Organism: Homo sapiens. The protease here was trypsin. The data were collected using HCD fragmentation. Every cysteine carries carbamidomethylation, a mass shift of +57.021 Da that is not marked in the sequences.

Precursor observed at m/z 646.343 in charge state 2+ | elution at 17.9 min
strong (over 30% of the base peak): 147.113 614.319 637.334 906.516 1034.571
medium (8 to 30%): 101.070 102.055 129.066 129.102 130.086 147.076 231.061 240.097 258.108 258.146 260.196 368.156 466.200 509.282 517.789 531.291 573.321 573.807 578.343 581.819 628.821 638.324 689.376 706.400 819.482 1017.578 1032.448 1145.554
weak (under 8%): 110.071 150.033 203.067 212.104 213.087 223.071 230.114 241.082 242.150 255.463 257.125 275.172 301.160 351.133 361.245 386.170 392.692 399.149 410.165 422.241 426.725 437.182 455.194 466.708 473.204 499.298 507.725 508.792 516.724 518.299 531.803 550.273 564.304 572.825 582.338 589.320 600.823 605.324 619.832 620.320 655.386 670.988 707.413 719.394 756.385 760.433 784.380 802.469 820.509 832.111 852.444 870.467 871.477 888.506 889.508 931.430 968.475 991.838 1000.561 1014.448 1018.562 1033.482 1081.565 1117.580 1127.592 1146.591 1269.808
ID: EQQSLQRFQK
Confidence: 99%
Other candidates: none found
Elemental formula: C55H90N18O18
Calculated mass: 1290.6680 Da
Residues the ladder does not order: none
Interpreted peaks: 101.070 immonium Q; 102.055 a1+; 129.102 y1-H2O+; 130.086 y1-NH3+; 147.113 y1+; 230.114 a2+; 240.097 b2-H2O+; 241.082 b2-NH3+; 242.150 internal-LQ; 257.125 internal-QQ; 258.108 b2+; 258.146 y2-NH3+; 275.172 y2+; 368.156 b3-H2O+; 386.170 b3+; 422.241 y3+; 426.725 b7-H2O++; 455.194 b4-H2O+; 473.204 b4+; 508.792 y8-H2O++; 509.282 y8-NH3++; 517.789 y8++; 572.825 y9-H2O++; 578.343 y4+; 581.819 y9++; 637.334 parent-H2O++; 689.376 y5-NH3+; 706.400 y5+; 802.469 y6-NH3+; 819.482 y6+; 852.444 b7-H2O+; 888.506 y7-H2O+; 906.516 y7+; 1034.571 y8+; 1117.580 a9+; 1145.554 b9+